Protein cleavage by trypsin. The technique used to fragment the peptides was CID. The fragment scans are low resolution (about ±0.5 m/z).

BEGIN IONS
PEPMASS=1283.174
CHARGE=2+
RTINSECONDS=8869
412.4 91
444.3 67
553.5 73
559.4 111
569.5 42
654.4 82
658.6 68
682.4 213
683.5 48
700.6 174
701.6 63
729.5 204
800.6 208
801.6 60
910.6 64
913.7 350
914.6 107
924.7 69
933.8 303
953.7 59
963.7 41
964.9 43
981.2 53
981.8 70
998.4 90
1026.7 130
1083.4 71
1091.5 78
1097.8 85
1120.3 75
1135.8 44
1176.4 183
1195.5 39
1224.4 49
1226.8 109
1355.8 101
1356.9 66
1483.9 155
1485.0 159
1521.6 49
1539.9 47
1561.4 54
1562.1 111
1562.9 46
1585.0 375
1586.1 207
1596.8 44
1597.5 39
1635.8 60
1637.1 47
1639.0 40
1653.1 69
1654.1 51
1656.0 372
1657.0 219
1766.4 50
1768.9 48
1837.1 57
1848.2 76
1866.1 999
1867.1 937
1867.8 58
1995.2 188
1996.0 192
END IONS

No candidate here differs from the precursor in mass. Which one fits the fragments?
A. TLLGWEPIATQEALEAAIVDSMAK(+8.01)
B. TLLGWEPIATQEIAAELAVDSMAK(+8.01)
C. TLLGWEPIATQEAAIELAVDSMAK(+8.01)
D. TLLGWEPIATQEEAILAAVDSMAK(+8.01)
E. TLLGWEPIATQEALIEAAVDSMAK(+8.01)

Final answer: D, TLLGWEPIATQEEAILAAVDSMAK(+8.01). The matched b and y ions number 20 for A, 20 for B, 20 for C, 27 for D and 23 for E.

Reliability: very strong
Fragment assignments: 444.3 [y4] | 553.5 [b5-H2O] | 559.4 [y5] | 658.6 [y6] | 682.4 [b6-H2O] | 700.6 [b6] | 701.6 [b6 M+1] | 729.5 [y7] | 800.6 [y8] | 801.6 [y8 M+1] | 910.6 [b8] | 913.7 [y9] | 914.6 [y9 M+1] | 924.7 [y18-H2O(2+)] | 933.8 [y18(2+)] | 953.7 [a9] | 963.7 [b9-H2O] | 981.8 [b9] | 998.4 [y19(2+)] | 1026.7 [y10] | 1097.8 [y11] | 1176.4 [y22(2+)] | 1226.8 [y12] | 1355.8 [y13] | 1356.9 [y13 M+1] | 1483.9 [y14] | 1485.0 [y14 M+1] | 1539.9 [b14] | 1585.0 [y15] | 1586.1 [y15 M+1] | 1639.0 [y16-NH3] | 1653.1 [b15] | 1654.1 [b15 M+1] | 1656.0 [y16] | 1657.0 [y16 M+1] | 1768.9 [y17] | 1837.1 [b17] | 1848.2 [y18-H2O] | 1866.1 [y18] | 1867.1 [y18 M+1] | 1995.2 [y19]